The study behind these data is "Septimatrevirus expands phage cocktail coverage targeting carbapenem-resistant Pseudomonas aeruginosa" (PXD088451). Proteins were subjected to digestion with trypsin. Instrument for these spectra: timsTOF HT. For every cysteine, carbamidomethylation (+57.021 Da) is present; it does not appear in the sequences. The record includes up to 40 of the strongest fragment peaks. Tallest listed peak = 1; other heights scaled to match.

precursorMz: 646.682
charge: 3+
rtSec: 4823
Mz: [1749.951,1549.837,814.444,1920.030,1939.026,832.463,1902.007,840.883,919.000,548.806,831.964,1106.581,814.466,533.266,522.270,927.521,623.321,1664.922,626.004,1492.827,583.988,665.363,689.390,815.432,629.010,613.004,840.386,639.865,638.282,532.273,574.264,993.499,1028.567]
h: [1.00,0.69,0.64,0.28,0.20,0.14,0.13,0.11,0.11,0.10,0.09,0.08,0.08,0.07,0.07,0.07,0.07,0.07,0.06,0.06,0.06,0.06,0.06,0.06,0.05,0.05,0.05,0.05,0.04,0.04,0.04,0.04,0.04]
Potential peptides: {"TSSLGDVIHTLPALTDAAR": 0.99}
Modified residues: none; Molecular formula: C83H140N24O29; Cleavages seen: 11 of 18; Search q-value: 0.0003; Observed mass: 1937.024 Da
Assignments:
533.27,y(5)+
814.44,y(8)+
927.52,y(9)+
1028.57,y(10)+
639.87,y(12)++
689.39,y(13)++
1492.83,y(14)+
1549.84,y(15)+
831.96,y(16)++
1749.95,y(17)+
583.99,y(17)+++
919.00,y(18)++
613.00,y(18)+++
993.50,b(10)-H2O+
1106.58,b(11)-H2O+
832.46,y(16)++ M+1